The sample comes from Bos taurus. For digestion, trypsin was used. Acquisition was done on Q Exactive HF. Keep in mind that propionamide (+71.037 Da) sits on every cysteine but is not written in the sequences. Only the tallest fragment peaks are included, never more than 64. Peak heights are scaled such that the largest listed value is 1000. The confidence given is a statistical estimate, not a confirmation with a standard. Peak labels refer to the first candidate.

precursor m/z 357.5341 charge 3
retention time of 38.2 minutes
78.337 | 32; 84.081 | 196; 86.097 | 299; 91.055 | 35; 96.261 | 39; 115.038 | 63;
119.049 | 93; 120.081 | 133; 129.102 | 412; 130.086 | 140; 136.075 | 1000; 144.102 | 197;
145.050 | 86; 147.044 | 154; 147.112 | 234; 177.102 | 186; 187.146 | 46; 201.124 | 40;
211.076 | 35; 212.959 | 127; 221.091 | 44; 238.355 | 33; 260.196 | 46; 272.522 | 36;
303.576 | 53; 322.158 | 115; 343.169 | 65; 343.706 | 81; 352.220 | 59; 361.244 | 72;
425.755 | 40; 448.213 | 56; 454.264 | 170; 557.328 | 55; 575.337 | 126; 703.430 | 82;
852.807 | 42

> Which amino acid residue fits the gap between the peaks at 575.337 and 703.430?
Gap: 128.093 | Match: lysine (K) | Residue mass: 128.095

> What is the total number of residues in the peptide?
Peptide length = 9 residues.

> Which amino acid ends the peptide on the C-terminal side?
Lysine, written K.

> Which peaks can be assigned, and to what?
147.112 (y1 +K); 260.196 (y2 +L); 361.244 (y3 +T); 575.337 (y5 +DV); 703.430 (y6 +K); 352.220 (y6++); 425.755 (y7++ +F); 454.264 (y8++ +G); 221.091 (b2 +YG); 129.102 (y1-H2O); 130.086 (y1-NH3); 557.328 (y5-H2O); 343.706 (y6-NH3++); 201.124 (internal VT); 84.081 (imm(K-NH3)); 86.097 (imm(L/I)); 120.081 (imm(F)); 136.075 (imm(Y))

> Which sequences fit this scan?
YGFKDVTLK
Certainty: 99%

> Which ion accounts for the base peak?
At m/z 136.075: imm(Y), corresponding to the immonium ion of tyrosine.